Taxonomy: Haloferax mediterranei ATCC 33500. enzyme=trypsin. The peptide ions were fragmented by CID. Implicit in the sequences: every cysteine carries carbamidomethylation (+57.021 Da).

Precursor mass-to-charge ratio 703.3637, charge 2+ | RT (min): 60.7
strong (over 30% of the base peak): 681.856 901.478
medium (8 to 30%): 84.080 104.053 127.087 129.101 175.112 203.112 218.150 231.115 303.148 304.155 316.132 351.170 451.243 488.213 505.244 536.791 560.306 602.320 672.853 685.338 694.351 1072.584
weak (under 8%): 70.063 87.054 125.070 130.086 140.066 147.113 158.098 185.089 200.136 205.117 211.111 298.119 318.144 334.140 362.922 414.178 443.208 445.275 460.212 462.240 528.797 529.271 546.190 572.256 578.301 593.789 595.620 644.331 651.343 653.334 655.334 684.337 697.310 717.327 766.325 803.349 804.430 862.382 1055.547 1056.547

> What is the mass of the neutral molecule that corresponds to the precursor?
The neutral mass is 1404.713 Da, from (m/z − 1.00728) × 2.

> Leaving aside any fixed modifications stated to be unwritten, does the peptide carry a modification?
Yes (carbamylation on K4).

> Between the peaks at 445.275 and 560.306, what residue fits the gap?
Observed 115.031, residue mass 115.027, matched to aspartate (D).

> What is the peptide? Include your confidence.
TTMK[+43.0058]PLMDNIAK
P(correct): 90%

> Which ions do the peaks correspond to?
y1 +K (147.113); y2 +A (218.150); y4 +NI (445.275); y5 +D (560.306); y7 +LM (804.430); y8 +P (901.478); y8++ (451.243); y9 +K[+43.0058] (1072.584); y9++ (536.791); y10++ +M (602.320); b3 +TTM (334.140); b4 +K[+43.0058] (505.244); y1-H2O (129.101); y1-NH3 (130.086); y9-NH3 (1055.547); y11-NH3++ (644.331); b2-H2O (185.089); b3-H2O (316.132); b4-NH3 (488.213); p-H2O++ (694.351); internal MK[+43.0058] (303.148); internal PLMDNI (684.337); immonium P (70.063); immonium K-NH3 (84.080); immonium N (87.054); immonium M (104.053); y9-NH3 isotope (1056.547)